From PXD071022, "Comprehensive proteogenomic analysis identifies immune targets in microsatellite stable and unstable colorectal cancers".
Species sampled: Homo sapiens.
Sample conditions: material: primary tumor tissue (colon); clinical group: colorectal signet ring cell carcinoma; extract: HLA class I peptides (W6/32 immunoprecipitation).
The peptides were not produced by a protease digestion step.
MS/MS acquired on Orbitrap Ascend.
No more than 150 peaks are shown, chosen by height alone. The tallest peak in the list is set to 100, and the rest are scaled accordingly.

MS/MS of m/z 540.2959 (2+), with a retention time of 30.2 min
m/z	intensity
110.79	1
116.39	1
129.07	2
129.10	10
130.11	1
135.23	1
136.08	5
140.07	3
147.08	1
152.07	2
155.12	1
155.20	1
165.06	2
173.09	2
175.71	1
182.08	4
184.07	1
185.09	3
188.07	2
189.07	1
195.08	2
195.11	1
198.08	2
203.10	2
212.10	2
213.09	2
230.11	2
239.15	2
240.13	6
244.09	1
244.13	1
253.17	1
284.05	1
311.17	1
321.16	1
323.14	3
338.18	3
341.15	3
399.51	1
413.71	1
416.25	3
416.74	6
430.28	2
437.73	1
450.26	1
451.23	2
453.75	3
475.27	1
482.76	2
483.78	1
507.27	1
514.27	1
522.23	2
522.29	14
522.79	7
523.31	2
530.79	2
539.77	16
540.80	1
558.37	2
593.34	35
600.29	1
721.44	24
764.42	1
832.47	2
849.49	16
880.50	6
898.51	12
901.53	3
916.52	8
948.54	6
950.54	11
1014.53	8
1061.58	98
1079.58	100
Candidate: ETQKAALRY
Assignment confidence: very high
Mods: none
Elemental formula: C47H78N14O15
Precursor error: +0.1 ppm
Intensity explained: 48%
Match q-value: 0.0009
Protein match: SH3 domain-binding protein 5-like (SH3BP5L, Q7L8J4)
Protein positions: 129-137
Protein's organism: Homo sapiens
Precursor neutral mass: 1078.577 Da
Order not fixed by the main ion series: A5-L7
Labelled peaks: 1079.58 = parent, 593.34 = y5, 721.44 = y6, 849.49 = y7, 898.51 = b8, 950.54 = y8, 416.74 = y7-NH3^2, 880.50 = b8-H2O, 136.08 = immonium Y, 182.08 = y1, 338.18 = y2, 341.15 = b3-H2O, 832.47 = y7-NH3, 203.10 = a2, 213.09 = b2-H2O, 244.13 = b4^2, 321.16 = y2-NH3